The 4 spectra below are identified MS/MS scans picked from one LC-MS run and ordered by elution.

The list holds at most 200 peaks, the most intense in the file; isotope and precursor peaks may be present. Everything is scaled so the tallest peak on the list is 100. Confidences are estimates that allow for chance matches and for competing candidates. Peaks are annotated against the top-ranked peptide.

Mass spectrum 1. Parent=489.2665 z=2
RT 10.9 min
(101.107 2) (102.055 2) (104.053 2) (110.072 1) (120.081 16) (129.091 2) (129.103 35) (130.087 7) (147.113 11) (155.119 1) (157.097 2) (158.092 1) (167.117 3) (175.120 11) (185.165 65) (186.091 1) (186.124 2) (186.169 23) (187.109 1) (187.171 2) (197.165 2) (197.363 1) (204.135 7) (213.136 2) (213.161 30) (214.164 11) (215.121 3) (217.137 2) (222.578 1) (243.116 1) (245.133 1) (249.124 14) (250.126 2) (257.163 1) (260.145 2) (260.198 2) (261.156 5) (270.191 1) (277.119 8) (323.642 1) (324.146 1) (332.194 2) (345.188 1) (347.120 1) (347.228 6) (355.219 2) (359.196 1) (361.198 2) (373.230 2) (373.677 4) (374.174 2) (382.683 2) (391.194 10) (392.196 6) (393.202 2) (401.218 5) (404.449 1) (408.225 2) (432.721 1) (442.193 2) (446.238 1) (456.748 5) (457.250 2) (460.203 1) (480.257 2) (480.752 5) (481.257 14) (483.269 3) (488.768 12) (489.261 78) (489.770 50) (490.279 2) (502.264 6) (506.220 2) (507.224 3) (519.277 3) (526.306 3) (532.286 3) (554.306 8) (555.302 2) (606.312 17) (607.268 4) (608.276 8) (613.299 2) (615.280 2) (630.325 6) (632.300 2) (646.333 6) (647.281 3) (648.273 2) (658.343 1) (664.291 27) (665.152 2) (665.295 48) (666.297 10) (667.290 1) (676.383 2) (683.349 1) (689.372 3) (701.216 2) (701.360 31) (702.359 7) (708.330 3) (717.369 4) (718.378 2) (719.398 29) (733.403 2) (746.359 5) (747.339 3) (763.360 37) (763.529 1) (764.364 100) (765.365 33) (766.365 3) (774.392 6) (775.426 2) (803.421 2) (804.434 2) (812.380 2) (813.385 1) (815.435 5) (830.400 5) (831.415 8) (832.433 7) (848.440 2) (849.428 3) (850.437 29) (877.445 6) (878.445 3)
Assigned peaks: 147.113 -> y1 | 204.135 -> y2 | 261.156 -> y3 | 332.194 -> y4 | 446.238 -> y5 | 708.330 -> y7 | 432.721 -> y8(2+) | 270.191 -> b2 | 532.286 -> b4 | 646.333 -> b5 | 717.369 -> b6 | 774.392 -> b7 | 831.415 -> b8 | 129.103 -> y1-18 | 130.087 -> y1-17 | 186.124 -> y2-18 | 187.109 -> y2-17 | 689.372 -> a6 | 803.421 -> a8 | 480.257 -> prec-18(2+) | 480.752 -> prec-17(2+) | 489.261 -> prec(2+) | 101.107 -> imm(K) | 120.081 -> imm(F) | 718.378 -> b6 M+1
First choice: IRFDNAGGK
Probability correct: 90%
Probable co-eluting peptide: VIVGTDSER [z=2] - 175.120 -> y1 | 213.161 -> b2 | 391.194 -> y3 | 506.220 -> y4 | 607.268 -> y5 | 664.291 -> y6 | 763.360 -> y7

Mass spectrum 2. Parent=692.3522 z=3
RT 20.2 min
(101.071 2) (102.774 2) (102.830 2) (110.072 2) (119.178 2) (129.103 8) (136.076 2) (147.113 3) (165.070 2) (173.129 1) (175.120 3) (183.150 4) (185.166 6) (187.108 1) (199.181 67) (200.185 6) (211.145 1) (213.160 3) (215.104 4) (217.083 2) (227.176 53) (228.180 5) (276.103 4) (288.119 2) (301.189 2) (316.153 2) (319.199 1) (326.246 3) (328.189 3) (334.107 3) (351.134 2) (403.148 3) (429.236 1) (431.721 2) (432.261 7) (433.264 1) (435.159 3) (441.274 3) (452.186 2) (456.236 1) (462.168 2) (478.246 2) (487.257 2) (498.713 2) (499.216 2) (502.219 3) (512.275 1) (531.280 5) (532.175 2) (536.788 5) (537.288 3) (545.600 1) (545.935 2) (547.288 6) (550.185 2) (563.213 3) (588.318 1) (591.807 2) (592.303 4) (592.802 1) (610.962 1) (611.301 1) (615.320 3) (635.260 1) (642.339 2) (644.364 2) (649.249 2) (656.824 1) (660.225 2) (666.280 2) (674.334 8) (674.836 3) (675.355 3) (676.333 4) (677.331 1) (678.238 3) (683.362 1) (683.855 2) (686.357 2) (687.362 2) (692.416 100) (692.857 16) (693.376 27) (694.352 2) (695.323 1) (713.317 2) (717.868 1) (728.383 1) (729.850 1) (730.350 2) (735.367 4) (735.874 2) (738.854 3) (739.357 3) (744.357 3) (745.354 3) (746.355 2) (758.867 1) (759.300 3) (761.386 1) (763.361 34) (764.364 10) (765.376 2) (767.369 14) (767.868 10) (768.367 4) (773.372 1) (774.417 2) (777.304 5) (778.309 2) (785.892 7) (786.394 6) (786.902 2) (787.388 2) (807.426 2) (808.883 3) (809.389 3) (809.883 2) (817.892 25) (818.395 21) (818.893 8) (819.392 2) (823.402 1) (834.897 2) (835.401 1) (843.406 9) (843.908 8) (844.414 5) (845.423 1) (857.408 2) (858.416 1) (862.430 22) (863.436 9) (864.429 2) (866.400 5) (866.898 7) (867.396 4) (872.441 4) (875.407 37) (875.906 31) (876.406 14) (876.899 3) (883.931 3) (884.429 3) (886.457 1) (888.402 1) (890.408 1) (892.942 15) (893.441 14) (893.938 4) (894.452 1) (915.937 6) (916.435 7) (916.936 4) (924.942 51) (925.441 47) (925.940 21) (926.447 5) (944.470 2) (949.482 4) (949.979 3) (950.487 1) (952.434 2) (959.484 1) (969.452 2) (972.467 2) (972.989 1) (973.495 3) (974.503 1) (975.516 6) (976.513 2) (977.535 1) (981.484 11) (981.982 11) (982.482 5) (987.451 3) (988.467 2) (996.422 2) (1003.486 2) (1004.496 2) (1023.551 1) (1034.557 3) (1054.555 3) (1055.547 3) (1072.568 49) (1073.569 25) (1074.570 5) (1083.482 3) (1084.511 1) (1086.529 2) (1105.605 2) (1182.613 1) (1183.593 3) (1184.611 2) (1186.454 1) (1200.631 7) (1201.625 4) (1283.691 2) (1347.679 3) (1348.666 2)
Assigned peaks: 147.113 -> y1 | 432.261 -> y3 | 547.288 -> y4 | 676.333 -> y5 | 763.361 -> y6 | 862.430 -> y7 | 431.721 -> y7(2+) | 975.516 -> y8 | 1072.568 -> y9 | 536.788 -> y9(2+) | 1200.631 -> y10 | 674.334 -> y11(2+) | 738.854 -> y12(2+) | 767.369 -> y13(2+) | 817.892 -> y14(2+) | 924.942 -> y16(2+) | 981.484 -> y17(2+) | 227.176 -> b2 | 326.246 -> b3 | 441.274 -> b4 | 728.383 -> b7 | 1003.486 -> b9 | 129.103 -> y1-18 | 1054.555 -> y9-18 | 1182.613 -> y10-18 | 1183.593 -> y10-17 | 591.807 -> y10-18(2+) | 592.303 -> y10-17(2+) | 642.339 -> y11-64(2+) | 729.850 -> y12-18(2+) | 730.350 -> y12-17(2+) | 735.367 -> y13-64(2+) | 785.892 -> y14-64(2+) | 808.883 -> y14-18(2+) | 866.400 -> y15-18(2+) | 866.898 -> y15-17(2+) | 892.942 -> y16-64(2+) | 915.937 -> y16-18(2+) | 949.482 -> y17-64(2+) | 857.408 -> b8-18 | 199.181 -> a2 | 686.357 -> prec-18(3+) | 183.150 -> internal PI-28 | 185.166 -> internal LV-28 | 187.108 -> internal VS | 211.145 -> internal PI | 213.160 -> internal LV | 215.104 -> internal VD | 217.083 -> internal DT | 276.103 -> internal M[Oxidation]Q | 288.119 -> internal TGE | 316.153 -> internal VDT | 328.189 -> internal LVD | 334.107 -> internal GEM[Oxidation] | 403.148 -> internal DTGE | 429.236 -> internal LVDT | 435.159 -> internal TGEM[Oxidation] | 462.168 -> internal GEM[Oxidation]Q | 101.071 -> imm(Q) | 200.185 -> a2 M+1 | 228.180 -> b2 M+1 | 433.264 -> y3 M+1 | 537.288 -> y9(2+) M+1 | 592.802 -> y10-17(2+) M+1 | 674.836 -> y11(2+) M+1 | 677.331 -> y5 M+1 | 735.874 -> y13-64(2+) M+1 | 739.357 -> y12(2+) M+1 | 764.364 -> y6 M+1 | 767.868 -> y13(2+) M+1 | 768.367 -> y13(2+) M+2 | 786.394 -> y14-64(2+) M+1 | 786.902 -> y14-64(2+) M+2 | 809.389 -> y14-18(2+) M+1 | 818.395 -> y14(2+) M+1 | 818.893 -> y14(2+) M+2 | 819.392 -> y14(2+) M+3 | 858.416 -> b8-18 M+1 | 863.436 -> y7 M+1 | 867.396 -> y15-17(2+) M+1 | 893.441 -> y16-64(2+) M+1 | 893.938 -> y16-64(2+) M+2 | 916.435 -> y16-18(2+) M+1 | 916.936 -> y16-18(2+) M+2 | 925.441 -> y16(2+) M+1 | 925.940 -> y16(2+) M+2 | 926.447 -> y16(2+) M+3 | 949.979 -> y17-64(2+) M+1 | 950.487 -> y17-64(2+) M+2 | 976.513 -> y8 M+1 | 981.982 -> y17(2+) M+1 | 982.482 -> y17(2+) M+2 | 1004.496 -> b9 M+1 | 1073.569 -> y9 M+1 | 1074.570 -> y9 M+2 | 1201.625 -> y10 M+1
First choice: ILVDTGEM[Oxidation]QPIVSEDREK
Probability correct: 99%

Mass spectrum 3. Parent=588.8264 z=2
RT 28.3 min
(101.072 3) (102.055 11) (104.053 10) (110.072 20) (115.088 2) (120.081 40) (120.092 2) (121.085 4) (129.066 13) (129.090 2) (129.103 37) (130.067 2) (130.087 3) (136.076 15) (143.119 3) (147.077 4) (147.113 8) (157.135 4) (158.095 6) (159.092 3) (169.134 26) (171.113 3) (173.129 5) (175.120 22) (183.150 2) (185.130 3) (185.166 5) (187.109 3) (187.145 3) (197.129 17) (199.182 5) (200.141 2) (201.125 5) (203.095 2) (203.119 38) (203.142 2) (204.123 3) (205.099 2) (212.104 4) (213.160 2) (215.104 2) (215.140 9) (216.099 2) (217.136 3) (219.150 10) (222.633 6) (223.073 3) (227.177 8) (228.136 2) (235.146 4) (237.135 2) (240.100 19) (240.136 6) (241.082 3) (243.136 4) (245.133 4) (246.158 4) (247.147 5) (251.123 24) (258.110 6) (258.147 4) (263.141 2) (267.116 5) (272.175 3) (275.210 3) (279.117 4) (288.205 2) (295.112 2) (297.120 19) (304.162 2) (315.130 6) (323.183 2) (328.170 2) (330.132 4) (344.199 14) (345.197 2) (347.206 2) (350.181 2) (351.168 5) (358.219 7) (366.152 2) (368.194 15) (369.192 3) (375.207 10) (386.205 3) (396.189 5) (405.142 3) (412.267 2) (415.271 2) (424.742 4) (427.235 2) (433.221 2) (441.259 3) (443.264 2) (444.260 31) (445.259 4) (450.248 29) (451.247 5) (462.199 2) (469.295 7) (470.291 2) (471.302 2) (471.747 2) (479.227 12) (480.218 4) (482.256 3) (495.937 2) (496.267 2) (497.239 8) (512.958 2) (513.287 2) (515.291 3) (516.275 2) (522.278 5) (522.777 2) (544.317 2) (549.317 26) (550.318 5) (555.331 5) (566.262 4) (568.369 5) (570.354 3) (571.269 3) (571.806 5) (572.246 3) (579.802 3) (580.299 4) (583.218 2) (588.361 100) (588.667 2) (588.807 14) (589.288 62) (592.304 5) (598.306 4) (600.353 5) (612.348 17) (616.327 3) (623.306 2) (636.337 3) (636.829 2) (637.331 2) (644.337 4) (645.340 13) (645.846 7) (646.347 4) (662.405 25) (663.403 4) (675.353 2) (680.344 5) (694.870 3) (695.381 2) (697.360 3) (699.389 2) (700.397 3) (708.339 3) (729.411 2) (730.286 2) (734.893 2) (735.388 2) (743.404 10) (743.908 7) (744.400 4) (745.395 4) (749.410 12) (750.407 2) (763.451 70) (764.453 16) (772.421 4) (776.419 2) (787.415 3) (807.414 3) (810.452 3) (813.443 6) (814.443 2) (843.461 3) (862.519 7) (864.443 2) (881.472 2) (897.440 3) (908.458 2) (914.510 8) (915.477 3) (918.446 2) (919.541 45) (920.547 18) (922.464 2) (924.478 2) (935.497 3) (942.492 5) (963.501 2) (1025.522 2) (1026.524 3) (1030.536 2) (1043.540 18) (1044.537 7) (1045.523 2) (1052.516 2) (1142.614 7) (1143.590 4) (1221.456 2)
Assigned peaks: 175.120 -> y1 | 246.158 -> y2 | 450.248 -> y4 | 549.317 -> y5 | 662.405 -> y6 | 763.451 -> y7 | 862.519 -> y8 | 919.541 -> y9 | 258.110 -> b2 | 315.130 -> b3 | 158.095 -> y1-17 | 433.221 -> y4-17 | 240.100 -> b2-18 | 241.082 -> b2-17 | 297.120 -> b3-18 | 396.189 -> b4-18 | 497.239 -> b5-18 | 102.055 -> a1 | 240.136 -> internal GVT-18 | 258.147 -> internal GVT | 375.207 -> internal VGFA | 386.205 -> internal QGVT | 101.072 -> imm(Q) | 120.081 -> imm(F) | 121.085 -> imm(F) M+1 | 451.247 -> y4 M+1 | 550.318 -> y5 M+1 | 663.403 -> y6 M+1 | 764.453 -> y7 M+1 | 920.547 -> y9 M+1
First choice: EQGVTLVGFAR
Probability correct: 99%

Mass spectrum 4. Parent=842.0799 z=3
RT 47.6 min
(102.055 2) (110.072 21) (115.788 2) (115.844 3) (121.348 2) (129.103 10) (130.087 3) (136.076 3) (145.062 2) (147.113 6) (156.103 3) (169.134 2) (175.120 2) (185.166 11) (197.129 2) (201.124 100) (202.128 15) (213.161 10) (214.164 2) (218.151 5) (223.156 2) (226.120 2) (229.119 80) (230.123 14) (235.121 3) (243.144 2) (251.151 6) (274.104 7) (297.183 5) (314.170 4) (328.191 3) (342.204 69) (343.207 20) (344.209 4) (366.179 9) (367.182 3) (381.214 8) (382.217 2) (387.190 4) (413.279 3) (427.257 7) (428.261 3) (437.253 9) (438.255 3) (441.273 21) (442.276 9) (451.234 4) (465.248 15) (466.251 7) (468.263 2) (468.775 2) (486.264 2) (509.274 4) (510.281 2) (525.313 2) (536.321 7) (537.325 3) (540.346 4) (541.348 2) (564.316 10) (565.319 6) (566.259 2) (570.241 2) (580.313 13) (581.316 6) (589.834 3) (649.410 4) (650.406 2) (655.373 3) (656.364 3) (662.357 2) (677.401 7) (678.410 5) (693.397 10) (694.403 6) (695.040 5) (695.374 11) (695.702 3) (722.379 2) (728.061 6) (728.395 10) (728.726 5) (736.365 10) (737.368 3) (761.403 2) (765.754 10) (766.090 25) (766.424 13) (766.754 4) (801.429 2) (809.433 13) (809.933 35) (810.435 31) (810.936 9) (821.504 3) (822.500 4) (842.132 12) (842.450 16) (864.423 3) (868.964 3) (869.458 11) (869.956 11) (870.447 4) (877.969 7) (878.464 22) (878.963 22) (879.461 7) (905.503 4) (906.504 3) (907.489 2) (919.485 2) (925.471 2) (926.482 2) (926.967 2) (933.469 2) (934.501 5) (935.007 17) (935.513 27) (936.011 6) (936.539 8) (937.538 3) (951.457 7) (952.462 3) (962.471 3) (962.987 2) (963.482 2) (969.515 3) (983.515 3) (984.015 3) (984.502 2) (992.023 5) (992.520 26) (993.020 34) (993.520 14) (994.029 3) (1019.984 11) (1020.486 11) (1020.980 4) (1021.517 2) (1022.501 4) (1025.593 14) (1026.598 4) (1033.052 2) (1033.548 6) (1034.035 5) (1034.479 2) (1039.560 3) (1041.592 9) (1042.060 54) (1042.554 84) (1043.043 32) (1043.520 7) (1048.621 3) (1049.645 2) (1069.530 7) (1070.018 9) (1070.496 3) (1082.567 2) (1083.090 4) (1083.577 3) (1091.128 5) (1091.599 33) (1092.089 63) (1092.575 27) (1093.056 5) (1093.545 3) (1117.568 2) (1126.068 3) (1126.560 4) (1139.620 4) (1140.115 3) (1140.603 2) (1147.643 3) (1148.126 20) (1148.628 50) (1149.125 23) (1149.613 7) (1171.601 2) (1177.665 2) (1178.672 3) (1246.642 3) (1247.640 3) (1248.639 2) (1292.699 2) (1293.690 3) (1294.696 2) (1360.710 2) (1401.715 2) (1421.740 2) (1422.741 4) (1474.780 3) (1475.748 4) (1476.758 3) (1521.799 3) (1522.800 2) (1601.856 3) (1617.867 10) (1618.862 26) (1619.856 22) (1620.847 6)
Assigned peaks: 175.120 -> y1 | 451.234 -> y3 | 226.120 -> y3(2+) | 566.259 -> y4 | 736.365 -> y6 | 864.423 -> y7 | 951.457 -> y8 | 1022.501 -> y9 | 962.471 -> y17(2+) | 1019.984 -> y18(2+) | 1069.530 -> y19(2+) | 1126.068 -> y20(2+) | 145.062 -> b2 | 274.104 -> b3 | 387.190 -> b4 | 486.264 -> b5 | 1042.554 -> b10 | 1171.601 -> b11 | 102.055 -> imm(E) | 737.368 -> y6 M+1 | 952.462 -> y8 M+1 | 1020.486 -> y18(2+) M+1 | 1020.980 -> y18(2+) M+2 | 1126.560 -> y20(2+) M+1
First choice: SGELVDALRTEMEAASQGLDFER
Probability correct: 90%
Probable co-eluting peptide: DILVVDLHPVEDEINKLAQYAK [z=3] - 147.113 -> y1 | 218.151 -> y2 | 229.119 -> b2 | 342.204 -> b3 | 381.214 -> y3 | 441.273 -> b4 | 509.274 -> y4 | 540.346 -> b5 | 580.313 -> y5 | 655.373 -> b6 | 693.397 -> y6 | 1048.621 -> y9 | 1177.665 -> y10 | 1292.699 -> y11 | 1421.740 -> y12 | 1617.867 -> y14

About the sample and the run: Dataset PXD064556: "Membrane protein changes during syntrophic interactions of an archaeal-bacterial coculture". The study covers Nitratidesulfovibrio vulgaris str. Hildenborough and Methanococcus maripaludis S2. Conditions of this sample: material: whole cells; medium: CCMA medium, anaerobic, 37 °C; time: stationary phase. Proteins were subjected to digestion with trypsin. Spectra were acquired by HCD fragmentation; the instrument was Orbitrap Exploris 480.